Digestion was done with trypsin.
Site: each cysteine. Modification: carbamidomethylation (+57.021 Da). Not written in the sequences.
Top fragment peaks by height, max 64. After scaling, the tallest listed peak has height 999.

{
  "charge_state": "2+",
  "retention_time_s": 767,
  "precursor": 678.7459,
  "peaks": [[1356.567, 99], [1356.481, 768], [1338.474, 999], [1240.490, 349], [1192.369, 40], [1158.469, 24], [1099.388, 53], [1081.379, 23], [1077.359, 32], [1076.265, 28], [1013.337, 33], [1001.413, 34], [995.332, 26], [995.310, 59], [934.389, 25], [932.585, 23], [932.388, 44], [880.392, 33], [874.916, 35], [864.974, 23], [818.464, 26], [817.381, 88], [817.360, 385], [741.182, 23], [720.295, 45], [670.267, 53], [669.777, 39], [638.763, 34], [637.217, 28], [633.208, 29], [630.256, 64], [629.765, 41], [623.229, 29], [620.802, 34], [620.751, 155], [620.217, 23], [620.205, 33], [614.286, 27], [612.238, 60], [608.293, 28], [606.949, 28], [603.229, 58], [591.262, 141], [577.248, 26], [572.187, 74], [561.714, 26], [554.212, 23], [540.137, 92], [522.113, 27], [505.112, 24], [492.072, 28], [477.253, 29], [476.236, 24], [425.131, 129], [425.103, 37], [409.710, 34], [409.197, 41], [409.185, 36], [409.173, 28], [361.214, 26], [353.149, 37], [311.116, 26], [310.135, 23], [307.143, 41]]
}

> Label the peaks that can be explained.
y3 at 361.214; y4 at 476.236; y5 at 591.262; y7 at 817.360; y7²⁺ at 409.185; y8 at 932.388; y9 at 1099.388; b3 at 425.103; b4 at 540.137; y9-H3PO4 at 1001.413; y9-H2O at 1081.379; b9-H3PO4 at 1013.337; b10-H2O at 1192.369; precursor-H3PO4²⁺ at 629.765; precursor at 1356.481; PEDDD internal at 572.187

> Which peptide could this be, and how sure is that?
QES[Phospho]DPEDDDVK (0.99)